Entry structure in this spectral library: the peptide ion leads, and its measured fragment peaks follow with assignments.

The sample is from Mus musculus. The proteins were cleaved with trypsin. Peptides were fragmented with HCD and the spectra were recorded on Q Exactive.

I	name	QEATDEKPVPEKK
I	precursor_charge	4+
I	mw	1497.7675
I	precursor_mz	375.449
mass/charge  rel_int  assignment
110.072  101
129.066  81
129.103  999  y(1)-18
130.086  137  y(1)-17
143.118  38
145.097  114
147.113  182  y(1)
155.082  96
167.082  116
169.134  258
175.120  147
195.077  147
197.128  112
199.108  82
204.635  86
212.103  97
213.088  140
217.082  40
227.103  162
230.115  35  a(2)
240.097  51  b(2)-18
240.135  296
241.082  132  b(2)-17
251.156  110  y(4)^2
258.145  81
275.208  296  y(2)
287.008  145
288.007  48
289.004  175
296.161  87
311.135  40  b(3)-18
312.120  37  b(3)-17
312.857  103
313.223  78
327.205  42
337.187  44  int(EKP-18)
341.218  274
349.218  33  y(6)^2
355.197  155  int(EKP)
359.067  452
360.463  85
363.967  110
373.211  41
386.240  107  y(3)-18
394.172  35
395.156  37
404.252  44  y(3)
409.232  124
436.256  37
441.205  41  b(8)-18^2
446.777  183
453.785  135
464.255  37
481.312  33
483.293  37  y(4)-18
497.299  149
501.305  660  y(4)
504.311  107
509.308  50
527.209  158  b(5)-18
532.823  44
585.825  48  y(10)^2
586.329  113
697.425  180  y(6)
Certainty: high, 90%